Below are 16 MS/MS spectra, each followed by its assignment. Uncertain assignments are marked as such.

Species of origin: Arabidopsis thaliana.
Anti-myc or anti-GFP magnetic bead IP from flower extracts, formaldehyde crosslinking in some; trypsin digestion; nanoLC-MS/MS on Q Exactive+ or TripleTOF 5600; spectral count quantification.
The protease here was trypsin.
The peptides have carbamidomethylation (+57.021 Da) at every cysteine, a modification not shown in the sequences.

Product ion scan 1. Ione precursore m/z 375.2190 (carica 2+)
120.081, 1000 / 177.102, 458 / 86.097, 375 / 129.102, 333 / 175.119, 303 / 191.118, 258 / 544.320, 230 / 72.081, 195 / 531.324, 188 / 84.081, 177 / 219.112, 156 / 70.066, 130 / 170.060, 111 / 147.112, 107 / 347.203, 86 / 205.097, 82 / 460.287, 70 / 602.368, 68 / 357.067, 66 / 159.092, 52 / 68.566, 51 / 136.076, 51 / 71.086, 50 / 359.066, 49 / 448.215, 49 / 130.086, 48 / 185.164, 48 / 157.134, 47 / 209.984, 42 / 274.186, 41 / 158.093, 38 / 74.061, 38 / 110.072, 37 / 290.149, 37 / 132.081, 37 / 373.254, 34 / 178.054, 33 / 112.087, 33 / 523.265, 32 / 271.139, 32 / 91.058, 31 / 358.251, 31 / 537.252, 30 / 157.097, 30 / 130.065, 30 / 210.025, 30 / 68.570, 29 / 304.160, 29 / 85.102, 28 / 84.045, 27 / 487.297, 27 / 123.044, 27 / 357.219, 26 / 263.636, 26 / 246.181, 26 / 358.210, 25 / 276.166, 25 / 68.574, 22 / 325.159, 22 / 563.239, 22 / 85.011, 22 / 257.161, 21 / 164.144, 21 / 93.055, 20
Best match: FAALATR
Confidence: probable
Peak identities:
- y1, 175.119
- y2, 276.166
- y3, 347.203
- y4, 460.287
- y5, 531.324
- b2, 219.112
- b3, 290.149
- y1-NH3, 158.093
- y5-H2O++, 257.161
- a2, 191.118
- imm T, 74.061
- imm L/I, 86.097
- imm R-NH3, 112.087
- imm F, 120.081

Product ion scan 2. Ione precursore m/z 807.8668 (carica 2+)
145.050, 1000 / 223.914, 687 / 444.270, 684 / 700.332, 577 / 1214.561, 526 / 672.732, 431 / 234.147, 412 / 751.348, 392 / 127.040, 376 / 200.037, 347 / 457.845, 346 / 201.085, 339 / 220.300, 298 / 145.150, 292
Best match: EAAEGTQVEHVDDSK
Confidence: probable
Peak identities:
- y2, 234.147
- y6, 700.332
- y11, 1214.561
- b2, 201.085

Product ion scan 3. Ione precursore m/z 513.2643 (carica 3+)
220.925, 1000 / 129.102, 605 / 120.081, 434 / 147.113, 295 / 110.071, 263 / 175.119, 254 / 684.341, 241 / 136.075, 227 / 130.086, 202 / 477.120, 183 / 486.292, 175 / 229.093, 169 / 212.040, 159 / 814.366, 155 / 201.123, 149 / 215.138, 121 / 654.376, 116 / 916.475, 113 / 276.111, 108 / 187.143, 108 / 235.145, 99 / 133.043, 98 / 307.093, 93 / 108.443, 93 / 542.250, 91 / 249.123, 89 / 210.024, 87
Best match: unassigned

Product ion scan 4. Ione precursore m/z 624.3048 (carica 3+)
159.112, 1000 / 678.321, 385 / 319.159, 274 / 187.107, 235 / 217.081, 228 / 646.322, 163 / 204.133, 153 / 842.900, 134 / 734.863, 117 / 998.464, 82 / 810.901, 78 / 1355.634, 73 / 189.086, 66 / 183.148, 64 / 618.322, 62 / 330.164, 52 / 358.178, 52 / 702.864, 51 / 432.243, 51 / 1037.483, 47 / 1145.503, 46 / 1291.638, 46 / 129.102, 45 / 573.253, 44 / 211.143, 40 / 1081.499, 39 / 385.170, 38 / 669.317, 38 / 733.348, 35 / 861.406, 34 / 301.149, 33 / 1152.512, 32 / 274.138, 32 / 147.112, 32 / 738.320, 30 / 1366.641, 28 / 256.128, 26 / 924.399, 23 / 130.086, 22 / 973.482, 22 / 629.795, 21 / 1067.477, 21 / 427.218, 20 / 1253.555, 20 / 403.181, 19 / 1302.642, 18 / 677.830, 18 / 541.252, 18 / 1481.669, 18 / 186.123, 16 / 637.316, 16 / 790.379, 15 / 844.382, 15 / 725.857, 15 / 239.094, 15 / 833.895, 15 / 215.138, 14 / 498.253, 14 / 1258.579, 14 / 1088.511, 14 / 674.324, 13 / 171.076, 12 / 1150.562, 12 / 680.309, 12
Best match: none found

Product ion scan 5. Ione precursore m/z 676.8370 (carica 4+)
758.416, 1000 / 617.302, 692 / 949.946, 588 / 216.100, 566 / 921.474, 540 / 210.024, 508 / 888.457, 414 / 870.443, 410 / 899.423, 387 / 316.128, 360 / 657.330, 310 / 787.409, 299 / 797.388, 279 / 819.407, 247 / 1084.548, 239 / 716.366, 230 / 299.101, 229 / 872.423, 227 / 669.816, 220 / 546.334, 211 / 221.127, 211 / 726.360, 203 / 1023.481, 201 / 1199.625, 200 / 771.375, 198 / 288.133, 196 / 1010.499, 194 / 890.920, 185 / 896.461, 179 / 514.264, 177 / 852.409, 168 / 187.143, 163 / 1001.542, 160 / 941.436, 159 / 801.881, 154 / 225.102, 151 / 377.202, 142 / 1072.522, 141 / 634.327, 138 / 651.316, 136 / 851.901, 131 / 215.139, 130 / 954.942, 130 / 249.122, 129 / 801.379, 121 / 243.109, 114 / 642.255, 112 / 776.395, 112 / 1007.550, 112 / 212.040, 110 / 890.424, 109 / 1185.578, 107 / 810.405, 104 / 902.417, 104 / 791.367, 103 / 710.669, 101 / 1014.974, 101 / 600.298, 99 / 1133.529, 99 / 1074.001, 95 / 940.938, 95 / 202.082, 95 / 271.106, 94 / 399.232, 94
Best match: no reliable match

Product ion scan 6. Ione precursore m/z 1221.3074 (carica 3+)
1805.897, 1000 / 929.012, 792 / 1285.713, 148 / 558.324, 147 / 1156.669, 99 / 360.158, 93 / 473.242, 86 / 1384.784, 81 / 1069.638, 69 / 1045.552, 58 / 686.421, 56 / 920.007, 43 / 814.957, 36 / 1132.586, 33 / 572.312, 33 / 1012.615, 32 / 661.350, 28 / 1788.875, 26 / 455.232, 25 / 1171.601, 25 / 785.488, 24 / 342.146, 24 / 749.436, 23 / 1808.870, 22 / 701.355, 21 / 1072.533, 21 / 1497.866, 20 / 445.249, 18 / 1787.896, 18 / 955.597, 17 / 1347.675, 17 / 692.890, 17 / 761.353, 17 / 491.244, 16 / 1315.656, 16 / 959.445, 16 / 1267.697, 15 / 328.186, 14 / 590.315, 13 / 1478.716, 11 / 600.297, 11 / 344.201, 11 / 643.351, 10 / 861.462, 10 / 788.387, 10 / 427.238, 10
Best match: no reliable match

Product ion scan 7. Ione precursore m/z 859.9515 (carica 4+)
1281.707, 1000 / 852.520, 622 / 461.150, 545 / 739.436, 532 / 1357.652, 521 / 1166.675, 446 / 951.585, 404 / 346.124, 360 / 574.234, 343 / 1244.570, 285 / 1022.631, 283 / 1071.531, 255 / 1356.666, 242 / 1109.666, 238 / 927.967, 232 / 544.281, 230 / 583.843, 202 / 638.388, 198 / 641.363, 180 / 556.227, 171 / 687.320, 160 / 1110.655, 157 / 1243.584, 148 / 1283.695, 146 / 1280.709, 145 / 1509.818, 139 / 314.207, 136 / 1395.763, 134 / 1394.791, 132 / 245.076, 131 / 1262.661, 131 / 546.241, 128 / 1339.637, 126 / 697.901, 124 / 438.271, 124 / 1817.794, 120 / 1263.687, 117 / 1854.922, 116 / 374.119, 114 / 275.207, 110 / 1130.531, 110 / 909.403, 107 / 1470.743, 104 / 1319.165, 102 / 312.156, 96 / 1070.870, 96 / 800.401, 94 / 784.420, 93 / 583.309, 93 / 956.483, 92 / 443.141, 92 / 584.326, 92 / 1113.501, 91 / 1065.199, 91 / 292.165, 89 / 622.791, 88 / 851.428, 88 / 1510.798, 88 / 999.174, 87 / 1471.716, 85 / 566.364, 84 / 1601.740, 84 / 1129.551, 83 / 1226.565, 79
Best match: unassigned

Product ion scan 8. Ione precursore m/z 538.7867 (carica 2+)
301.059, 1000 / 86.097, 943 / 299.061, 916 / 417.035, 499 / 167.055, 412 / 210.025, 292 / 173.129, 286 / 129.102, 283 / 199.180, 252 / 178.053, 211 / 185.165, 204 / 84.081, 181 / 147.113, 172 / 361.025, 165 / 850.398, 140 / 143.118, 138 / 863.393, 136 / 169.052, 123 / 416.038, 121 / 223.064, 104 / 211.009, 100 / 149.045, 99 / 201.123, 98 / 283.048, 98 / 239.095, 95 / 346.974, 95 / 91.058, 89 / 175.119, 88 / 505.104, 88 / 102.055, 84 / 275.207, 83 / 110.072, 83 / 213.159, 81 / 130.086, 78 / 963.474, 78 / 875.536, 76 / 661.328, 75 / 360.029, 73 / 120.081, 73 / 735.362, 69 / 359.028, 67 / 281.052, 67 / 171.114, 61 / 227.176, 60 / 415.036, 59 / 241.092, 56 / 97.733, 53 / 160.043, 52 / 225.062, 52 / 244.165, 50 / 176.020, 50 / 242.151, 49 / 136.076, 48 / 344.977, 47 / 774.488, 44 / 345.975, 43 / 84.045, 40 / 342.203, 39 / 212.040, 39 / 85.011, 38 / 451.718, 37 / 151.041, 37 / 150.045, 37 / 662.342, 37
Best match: ILDMEAEKK
Confidence: favoured
Peak identities:
- y1, 147.113
- y2, 275.207
- y6, 735.362
- y7, 850.398
- y8, 963.474
- b2, 227.176
- b3, 342.203
- y1-H2O, 129.102
- y1-NH3, 130.086
- a2, 199.180
- imm E-H2O, 84.045
- imm K-NH3, 84.081
- imm L/I, 86.097
- imm E, 102.055

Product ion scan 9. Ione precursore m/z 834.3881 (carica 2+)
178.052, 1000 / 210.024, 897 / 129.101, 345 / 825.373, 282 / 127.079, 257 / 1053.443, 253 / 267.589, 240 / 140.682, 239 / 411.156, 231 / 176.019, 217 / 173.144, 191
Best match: none found

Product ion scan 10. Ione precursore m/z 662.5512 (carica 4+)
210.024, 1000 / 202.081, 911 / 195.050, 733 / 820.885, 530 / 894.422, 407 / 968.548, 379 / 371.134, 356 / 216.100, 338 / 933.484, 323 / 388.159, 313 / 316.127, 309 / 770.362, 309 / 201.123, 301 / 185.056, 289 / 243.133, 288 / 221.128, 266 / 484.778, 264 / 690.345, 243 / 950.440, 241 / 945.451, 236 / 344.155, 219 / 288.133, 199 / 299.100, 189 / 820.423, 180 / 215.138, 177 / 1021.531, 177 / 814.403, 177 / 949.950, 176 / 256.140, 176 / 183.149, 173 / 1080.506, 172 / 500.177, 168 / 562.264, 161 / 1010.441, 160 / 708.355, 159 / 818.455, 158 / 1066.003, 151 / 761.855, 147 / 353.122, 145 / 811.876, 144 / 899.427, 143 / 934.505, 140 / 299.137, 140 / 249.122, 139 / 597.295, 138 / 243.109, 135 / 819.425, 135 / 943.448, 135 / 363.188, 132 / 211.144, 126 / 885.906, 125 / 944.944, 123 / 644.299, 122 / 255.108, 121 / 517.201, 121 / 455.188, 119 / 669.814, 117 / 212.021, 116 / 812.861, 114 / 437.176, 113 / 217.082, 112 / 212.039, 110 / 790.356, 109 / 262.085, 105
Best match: unassigned

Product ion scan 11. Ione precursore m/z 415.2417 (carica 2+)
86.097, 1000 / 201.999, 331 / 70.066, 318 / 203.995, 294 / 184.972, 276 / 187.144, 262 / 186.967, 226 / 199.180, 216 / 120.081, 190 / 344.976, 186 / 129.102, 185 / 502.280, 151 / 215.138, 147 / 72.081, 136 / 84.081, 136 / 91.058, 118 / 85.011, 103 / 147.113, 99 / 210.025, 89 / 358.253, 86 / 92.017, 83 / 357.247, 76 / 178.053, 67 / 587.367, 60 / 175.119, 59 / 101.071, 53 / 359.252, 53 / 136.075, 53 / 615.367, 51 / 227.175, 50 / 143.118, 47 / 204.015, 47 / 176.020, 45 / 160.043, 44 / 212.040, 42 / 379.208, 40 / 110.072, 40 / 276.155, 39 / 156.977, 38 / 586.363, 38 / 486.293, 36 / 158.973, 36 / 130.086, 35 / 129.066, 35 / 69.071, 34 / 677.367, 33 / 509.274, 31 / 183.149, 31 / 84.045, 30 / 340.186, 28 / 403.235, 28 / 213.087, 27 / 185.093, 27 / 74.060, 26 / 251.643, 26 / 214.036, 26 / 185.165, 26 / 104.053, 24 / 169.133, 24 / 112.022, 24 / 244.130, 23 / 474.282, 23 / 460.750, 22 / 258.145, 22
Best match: not identified

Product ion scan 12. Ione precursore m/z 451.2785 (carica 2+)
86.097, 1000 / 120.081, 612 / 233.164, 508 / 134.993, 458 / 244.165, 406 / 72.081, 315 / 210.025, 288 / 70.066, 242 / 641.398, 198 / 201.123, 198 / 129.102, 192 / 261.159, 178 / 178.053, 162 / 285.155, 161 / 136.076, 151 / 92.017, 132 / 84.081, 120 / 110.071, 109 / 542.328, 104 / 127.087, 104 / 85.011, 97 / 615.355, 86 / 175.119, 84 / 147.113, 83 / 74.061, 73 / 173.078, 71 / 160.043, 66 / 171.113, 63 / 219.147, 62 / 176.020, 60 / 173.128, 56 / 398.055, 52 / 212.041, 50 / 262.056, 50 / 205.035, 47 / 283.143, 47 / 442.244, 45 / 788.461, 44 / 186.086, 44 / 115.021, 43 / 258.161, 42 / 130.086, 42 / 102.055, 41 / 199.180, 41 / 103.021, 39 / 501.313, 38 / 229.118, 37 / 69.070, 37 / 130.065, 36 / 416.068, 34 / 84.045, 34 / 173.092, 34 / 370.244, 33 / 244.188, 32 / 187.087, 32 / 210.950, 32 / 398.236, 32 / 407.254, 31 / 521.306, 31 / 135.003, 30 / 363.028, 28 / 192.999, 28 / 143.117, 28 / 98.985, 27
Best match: LFVGQIPK
Confidence: favoured
Peak identities:
- y1, 147.113
- y2, 244.165
- y5, 542.328
- y6, 641.398
- y7, 788.461
- b2, 261.159
- y1-H2O, 129.102
- y1-NH3, 130.086
- a2, 233.164
- internal GQ, 186.086
- internal VGQ, 285.155
- internal VGQI, 398.236
- imm P, 70.066
- imm V, 72.081
- imm Q-NH3, 84.045
- imm K-NH3, 84.081
- imm L/I, 86.097
- imm F, 120.081

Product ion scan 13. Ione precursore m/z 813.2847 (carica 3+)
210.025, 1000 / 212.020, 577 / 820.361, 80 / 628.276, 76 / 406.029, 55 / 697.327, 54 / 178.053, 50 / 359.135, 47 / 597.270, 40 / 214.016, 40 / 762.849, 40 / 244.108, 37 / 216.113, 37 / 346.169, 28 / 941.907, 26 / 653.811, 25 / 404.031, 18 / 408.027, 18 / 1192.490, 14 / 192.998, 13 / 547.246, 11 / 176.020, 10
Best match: no confident match

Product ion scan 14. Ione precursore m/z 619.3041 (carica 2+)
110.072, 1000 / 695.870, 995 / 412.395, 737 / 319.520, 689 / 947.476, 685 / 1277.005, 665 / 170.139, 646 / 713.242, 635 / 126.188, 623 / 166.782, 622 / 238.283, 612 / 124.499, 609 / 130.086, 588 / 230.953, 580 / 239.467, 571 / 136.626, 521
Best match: no reliable match

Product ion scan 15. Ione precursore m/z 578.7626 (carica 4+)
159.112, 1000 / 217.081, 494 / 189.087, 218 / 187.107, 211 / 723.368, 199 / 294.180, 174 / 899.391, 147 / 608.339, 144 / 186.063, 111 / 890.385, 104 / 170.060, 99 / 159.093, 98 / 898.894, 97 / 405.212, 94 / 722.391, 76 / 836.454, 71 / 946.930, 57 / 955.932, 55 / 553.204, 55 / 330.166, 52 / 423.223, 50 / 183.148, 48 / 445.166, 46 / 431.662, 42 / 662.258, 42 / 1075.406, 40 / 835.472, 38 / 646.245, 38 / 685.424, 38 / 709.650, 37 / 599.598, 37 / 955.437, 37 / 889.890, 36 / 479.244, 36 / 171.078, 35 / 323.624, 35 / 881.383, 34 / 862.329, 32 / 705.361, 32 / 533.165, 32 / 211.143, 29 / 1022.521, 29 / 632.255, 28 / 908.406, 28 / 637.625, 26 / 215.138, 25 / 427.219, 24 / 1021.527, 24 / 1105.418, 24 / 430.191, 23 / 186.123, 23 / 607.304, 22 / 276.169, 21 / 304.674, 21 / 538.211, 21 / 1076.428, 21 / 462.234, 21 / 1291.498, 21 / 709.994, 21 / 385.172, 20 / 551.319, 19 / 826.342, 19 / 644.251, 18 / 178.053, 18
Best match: not identified

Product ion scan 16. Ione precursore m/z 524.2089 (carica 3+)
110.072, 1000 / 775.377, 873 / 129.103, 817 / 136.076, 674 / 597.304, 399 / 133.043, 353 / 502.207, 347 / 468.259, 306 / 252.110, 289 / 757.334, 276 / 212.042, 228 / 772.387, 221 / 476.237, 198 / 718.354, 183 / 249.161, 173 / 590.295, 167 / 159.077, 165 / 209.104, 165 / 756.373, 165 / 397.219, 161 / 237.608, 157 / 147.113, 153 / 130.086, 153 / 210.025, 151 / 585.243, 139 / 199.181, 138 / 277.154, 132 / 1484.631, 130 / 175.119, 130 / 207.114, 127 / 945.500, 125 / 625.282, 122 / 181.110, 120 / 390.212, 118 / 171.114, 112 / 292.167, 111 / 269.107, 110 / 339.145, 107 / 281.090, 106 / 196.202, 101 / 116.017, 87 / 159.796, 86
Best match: unassigned